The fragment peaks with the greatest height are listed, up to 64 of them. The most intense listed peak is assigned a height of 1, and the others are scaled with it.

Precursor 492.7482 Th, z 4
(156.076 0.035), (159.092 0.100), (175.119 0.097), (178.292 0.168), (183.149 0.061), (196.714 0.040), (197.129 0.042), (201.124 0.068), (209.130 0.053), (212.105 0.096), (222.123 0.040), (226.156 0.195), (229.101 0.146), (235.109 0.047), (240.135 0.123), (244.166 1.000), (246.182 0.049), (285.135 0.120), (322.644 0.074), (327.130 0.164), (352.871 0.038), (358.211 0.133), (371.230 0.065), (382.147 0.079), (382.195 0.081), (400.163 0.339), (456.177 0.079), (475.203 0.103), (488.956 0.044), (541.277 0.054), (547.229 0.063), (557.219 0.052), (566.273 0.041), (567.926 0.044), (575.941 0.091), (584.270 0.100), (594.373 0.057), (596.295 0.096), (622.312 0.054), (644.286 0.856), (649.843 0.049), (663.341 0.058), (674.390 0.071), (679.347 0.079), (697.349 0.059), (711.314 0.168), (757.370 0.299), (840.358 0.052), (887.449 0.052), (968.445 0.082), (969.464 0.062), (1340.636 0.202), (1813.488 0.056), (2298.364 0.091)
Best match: C[Carbamidomethyl]IKPN[Ammonia-loss]DEKLPFHFDPK
Confidence: long shot
Not ruled out: none in contention
Neutral mass: 1966.964 Da
Explained peaks:
ion	m/z
y2 +PK	244.17
y7	887.45
b5	596.30
b6 +D	711.31
b7 +E	840.36
b8 +K	968.45
b9 2+ +L	541.28
b11 2+ +PF	663.34
y2-H2O	226.16
int(EKL)	371.23
int(HFD)	400.16
int(PFHFD)	644.29

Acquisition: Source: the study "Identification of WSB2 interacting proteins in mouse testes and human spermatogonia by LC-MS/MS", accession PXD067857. The study covers Homo sapiens and Mus musculus. Conditions of this sample: material: testis lysate; treatment: control IgG pull-down. Digested with trypsin. Analysis was carried out on Orbitrap Fusion Lumos. Multiply charged fragments may be listed at their singly charged m/z, since the data were charge-deconvoluted.